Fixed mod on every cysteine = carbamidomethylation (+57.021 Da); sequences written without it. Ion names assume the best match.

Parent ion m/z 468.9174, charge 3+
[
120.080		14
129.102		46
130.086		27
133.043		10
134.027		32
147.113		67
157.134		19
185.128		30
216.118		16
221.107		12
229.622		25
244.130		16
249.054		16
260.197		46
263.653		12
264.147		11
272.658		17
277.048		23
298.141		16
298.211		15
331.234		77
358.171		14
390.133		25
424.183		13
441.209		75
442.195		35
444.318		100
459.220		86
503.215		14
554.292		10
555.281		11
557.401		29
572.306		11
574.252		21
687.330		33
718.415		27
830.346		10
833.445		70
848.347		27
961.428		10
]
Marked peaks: -
First choice: unidentified

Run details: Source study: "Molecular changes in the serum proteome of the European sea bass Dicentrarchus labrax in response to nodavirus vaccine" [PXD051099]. Species sampled: Dicentrarchus labrax. Sample conditions: material: blood serum. Digestion was done with trypsin. Spectra were acquired on Orbitrap Exploris 480.